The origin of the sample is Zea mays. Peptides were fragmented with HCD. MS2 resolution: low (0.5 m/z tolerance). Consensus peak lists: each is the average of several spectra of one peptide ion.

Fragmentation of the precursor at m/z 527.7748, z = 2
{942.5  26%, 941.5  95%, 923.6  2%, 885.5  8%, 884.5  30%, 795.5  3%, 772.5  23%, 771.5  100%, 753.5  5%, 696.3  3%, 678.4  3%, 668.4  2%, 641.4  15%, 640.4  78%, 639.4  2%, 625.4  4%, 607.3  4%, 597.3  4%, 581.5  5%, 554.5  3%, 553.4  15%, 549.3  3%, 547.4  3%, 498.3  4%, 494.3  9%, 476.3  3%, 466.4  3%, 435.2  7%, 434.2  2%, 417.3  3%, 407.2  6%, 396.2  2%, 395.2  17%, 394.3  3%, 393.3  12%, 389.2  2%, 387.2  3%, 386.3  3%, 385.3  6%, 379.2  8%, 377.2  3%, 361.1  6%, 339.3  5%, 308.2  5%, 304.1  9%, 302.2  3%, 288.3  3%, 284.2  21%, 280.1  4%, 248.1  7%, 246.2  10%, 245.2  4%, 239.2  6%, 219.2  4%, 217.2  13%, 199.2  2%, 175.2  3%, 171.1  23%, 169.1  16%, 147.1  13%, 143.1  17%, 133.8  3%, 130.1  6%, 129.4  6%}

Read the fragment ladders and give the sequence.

For precursor m/z 527.7748 and charge 2+: neutral mass 1053.535 Da.

y ions in order from the C-terminus, measured from water plus a proton (19.018):
y1 147.1: +128.1 = K/Q
y2 246.2: +99.1 = V
y3 393.3: +147.1 = F
y 553.4: +160.1 = perhaps C + G (order unknown)
y 640.4: +87.0 = S
y 771.5: +131.1 = M
y 884.5: +113.0 = L/I
y 941.5: +57.0 = G
Difference between MH+ and the last y ion: 113.0 = L/I

b series, reading in from the N-terminus, initial value a proton (1.007):
b2 171.1: +170.1 = perhaps A + V, or G + L/I (order unknown)
b3 284.2: +113.1 = L/I

From these steps alone: LGLMS[gap 160.1]FV(K/Q). L = Leu or Ile.

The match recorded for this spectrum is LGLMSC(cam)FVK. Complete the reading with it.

C(cam) accounts for the 160.1 gap (calc. 160.031).
Total: 1053.535 Da calculated, 1053.535 Da from the precursor.

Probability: 0.99
Peak assignments: {"y6": 771.5, "y8": 941.5, "y5": 640.4, "y7": 884.5, "y8 isotope": 942.5, "y6 isotope": 772.5, "b2": 171.1, "b3": 284.2, "a2": 143.1, "y5 isotope": 641.4, "y4": 553.4, "y1": 147.1, "y3": 393.3, "y2": 246.2, "y7 isotope": 885.5, "y1-NH3": 130.1, "y6-H2O": 753.5, "y4 isotope": 554.5, "y3 isotope": 394.3, "y8-H2O": 923.6}